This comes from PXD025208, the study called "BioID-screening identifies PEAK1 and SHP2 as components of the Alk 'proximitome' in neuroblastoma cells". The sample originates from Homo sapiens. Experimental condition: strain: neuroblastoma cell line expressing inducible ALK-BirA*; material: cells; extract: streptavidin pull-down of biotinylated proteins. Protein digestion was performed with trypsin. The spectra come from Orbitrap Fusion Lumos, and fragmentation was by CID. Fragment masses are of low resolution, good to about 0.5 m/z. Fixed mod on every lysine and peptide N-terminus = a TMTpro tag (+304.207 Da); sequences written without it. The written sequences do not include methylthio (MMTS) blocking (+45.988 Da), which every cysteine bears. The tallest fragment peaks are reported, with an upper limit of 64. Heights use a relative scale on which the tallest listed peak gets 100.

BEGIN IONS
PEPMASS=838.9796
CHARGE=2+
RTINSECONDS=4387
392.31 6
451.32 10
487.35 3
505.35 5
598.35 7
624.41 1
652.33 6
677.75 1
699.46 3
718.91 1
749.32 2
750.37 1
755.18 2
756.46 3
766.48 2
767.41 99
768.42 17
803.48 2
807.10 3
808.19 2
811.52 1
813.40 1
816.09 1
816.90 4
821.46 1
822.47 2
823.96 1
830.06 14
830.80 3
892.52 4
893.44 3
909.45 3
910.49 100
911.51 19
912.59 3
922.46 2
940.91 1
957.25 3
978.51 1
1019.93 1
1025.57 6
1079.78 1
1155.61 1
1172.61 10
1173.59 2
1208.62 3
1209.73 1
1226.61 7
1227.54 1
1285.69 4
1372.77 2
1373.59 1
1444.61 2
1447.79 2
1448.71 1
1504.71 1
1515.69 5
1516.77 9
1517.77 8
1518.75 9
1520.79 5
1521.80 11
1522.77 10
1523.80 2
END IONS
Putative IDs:
1) SIFDPNTFK, probability 99%
Monoisotopic mass: 1675.9431 Da
Error: +1.0 ppm
Share of listed intensity explained: 74%
Bonds covered: 7 of 8
Protein: Disks large homolog 5 (DLG5, Q8TDM6)
Protein positions: 972-980
Precursor neutral mass: 1675.945 Da
Peaks accounted for: y5 910.49 | b4 767.41 | y5 M+1 911.51 | b4 M+1 768.42 | prec-18^2+ 830.06 | y1 451.32 | y7 1172.61 | y2 598.35 | b8 1226.61 | b1 392.31 | b3 652.33 | y6 1025.57 | b2 505.35 | y5-18 892.52 | y8 1285.69 | b2-18 487.35 | b8-18 1208.62 | y3 699.46 | b4-18 749.32 | y7 M+1 1173.59 | a3 624.41 | b6 978.51 | b8 M+1 1227.54 | b8-18 M+1 1209.73 | b4-18 M+1 750.37